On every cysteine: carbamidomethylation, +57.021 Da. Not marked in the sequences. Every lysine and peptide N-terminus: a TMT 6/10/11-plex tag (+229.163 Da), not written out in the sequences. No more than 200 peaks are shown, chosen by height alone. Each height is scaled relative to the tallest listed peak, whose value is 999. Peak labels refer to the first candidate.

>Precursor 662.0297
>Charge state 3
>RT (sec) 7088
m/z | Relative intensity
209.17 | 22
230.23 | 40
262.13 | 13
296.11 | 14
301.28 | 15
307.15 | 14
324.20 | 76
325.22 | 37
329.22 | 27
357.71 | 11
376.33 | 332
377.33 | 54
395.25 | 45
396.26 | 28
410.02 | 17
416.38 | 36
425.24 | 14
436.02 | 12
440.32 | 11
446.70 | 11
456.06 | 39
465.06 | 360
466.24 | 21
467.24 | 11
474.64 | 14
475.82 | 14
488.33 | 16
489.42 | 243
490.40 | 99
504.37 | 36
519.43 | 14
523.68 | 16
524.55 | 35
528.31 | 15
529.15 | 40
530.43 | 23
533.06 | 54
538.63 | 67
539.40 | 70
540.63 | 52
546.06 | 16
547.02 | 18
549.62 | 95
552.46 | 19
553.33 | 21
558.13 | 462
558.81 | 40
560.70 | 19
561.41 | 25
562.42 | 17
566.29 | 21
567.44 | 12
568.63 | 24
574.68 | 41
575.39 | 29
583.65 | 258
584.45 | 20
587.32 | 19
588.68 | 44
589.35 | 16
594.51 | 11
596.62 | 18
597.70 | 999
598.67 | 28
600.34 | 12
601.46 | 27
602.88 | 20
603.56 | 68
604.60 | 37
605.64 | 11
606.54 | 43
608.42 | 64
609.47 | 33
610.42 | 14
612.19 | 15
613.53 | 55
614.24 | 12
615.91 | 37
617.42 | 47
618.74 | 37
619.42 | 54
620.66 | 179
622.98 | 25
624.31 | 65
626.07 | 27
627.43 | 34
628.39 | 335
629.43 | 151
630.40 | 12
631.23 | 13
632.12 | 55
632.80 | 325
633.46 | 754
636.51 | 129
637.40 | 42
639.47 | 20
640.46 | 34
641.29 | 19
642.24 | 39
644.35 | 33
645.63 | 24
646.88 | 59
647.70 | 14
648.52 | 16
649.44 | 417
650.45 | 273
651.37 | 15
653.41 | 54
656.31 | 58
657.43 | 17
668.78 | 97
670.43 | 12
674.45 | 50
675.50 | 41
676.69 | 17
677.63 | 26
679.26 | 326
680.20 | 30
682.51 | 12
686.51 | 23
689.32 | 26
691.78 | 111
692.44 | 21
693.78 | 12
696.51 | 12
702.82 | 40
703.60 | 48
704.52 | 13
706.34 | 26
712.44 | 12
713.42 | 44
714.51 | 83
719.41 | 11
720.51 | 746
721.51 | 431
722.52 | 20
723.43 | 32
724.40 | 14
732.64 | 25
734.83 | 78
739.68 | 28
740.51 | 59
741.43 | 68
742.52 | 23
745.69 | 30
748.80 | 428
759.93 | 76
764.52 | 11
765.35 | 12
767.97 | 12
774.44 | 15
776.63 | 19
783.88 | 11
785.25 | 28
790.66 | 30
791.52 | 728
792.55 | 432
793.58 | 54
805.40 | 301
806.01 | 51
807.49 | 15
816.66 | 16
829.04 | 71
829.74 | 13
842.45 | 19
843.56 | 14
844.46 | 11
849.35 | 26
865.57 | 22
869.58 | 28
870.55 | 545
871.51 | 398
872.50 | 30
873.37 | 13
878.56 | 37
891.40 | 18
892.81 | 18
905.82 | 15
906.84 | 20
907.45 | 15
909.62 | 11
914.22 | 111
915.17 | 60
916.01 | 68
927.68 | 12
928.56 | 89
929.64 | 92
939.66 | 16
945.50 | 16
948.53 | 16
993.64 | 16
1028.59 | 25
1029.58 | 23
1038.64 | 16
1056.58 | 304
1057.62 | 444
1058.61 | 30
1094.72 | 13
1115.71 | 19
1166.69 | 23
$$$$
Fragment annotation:
m/z 376.33: y1+ +K
m/z 489.42: y2+ +L
m/z 649.44: y3+ +C
m/z 720.51: y4+ +A
m/z 791.52: y5+ +A
m/z 928.56: y6+ +H
m/z 465.06: y6++
m/z 558.13: y7++ +W
m/z 679.26: y9++ +LE
m/z 329.22: b1+ +V
m/z 416.38: b2+ +S
m/z 628.39: b4+ +PD
m/z 741.43: b5+ +L
m/z 870.55: b6+ +E
m/z 1056.58: b7+ +W
m/z 597.70: b8++ +H
m/z 632.80: b9++ +A
m/z 668.78: b10++ +A
m/z 748.80: b11++ +C
m/z 805.40: b12++ +L
m/z 723.43: b5-H2O+
m/z 377.33: y1+ M+1
m/z 490.40: y2+ M+1
m/z 629.43: b4+ M+1
m/z 721.51: y4+ M+1
m/z 724.40: b5-H2O+ M+1
m/z 742.52: b5+ M+1
m/z 792.55: y5+ M+1
Likeliest peptide: VSPDLEWHAACLK
Confidence: secure, 99%
Modifications: only the fixed ones
Formula: C84[13C]8H144N20[15N]2O24S
Monoisotopic mass: 1983.0654 Da
Mass error: +1.0 ppm
Neutral mass: 1983.067 Da
Residues the ladder does not order: P3-D4

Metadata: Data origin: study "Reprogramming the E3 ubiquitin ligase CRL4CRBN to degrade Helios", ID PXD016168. This one is from Homo sapiens. Conditions of this sample: run type: fraction series; strain: Jurkat; material: cells; health: T-cell acute lymphoblastic leukemia cell line; time: 4 hours; tmt channels: vehicle (DMSO) x3, ALV1 1 µM, ALV2 1 µM; fraction: 15. Digest: trypsin. Acquisition: CID on Orbitrap Fusion Lumos. Low-resolution MS/MS; allow 0.5 m/z on fragment masses.